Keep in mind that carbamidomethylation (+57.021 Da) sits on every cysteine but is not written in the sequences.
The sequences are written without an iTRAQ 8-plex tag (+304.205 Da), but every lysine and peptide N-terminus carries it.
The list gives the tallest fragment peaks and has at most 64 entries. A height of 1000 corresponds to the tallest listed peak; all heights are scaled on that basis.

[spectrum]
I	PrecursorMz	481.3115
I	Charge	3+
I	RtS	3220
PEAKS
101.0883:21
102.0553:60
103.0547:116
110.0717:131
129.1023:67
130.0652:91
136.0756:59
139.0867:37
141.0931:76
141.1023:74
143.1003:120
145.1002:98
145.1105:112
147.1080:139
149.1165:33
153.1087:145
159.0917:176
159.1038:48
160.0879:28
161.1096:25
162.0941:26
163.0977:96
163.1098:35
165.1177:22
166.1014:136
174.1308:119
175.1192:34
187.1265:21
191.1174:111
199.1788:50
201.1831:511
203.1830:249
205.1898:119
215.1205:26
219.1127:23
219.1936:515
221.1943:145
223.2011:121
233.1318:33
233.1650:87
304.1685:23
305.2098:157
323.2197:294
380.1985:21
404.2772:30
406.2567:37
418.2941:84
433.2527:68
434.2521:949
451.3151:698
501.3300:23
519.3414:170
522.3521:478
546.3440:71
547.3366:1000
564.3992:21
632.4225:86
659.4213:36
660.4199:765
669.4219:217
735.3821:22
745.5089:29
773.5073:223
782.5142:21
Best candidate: EILLFAK
Probability correct: 0.95
Modifications: only the fixed ones; Calculated mass: 1440.9166 Da; Share of listed intensity explained: 52%; Bond coverage: 6 of 6; Observed mass: 1440.913 Da; Residues the ladder does not order: none
Ion assignments: imm. E 102.0553; internal-FA-CO 191.1174; internal-FA 219.1127; whole tag 305.2098; a(1) 406.2567; b(1) 434.2521; y(1) 451.3151; a(2) 519.3414; y(2) 522.3521; b(2) 547.3366; a(3) 632.4225; b(3) 660.4199; y(3) 669.4219; a(4) 745.5089; b(4) 773.5073; y(4) 782.5142

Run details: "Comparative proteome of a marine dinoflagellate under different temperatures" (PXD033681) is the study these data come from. Source organism: Prorocentrum donghaiense. Recorded for this sample: material: cells; medium: K medium in filtered seawater (30 psu); itraq mix: 19, 22, 25 and 28 °C, two biological replicates each. Proteins were cut into peptides with trypsin. Instrument: Q Exactive, HCD.